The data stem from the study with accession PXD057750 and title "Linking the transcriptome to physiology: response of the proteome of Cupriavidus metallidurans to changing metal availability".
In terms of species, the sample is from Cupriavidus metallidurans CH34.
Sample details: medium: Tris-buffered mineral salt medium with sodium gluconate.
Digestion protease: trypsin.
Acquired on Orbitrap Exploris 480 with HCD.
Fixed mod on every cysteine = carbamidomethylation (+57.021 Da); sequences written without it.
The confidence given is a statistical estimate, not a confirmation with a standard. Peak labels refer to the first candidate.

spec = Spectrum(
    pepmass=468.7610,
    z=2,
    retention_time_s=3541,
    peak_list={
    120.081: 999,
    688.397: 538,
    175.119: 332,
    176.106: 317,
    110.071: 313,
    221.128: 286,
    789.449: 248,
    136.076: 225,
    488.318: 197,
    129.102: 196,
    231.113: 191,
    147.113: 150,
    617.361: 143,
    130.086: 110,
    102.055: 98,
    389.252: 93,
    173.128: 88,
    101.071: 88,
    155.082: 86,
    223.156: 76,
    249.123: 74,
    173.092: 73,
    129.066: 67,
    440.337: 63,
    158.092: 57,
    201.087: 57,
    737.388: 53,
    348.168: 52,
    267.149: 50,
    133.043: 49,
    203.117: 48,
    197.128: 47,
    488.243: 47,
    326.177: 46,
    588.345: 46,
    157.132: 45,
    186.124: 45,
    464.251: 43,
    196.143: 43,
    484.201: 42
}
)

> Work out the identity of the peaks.
120.08  F immonium
688.40  y6
175.12  y1
221.13  a2
789.45  y7
488.32  y4
231.11  b2-18
617.36  y5
102.06  E immonium
389.25  y3
155.08  internal TA-18
249.12  b2
173.09  internal TA
158.09  y1-17
201.09  internal AE

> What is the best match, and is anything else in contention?
FTAEVTLR (confidence 99%)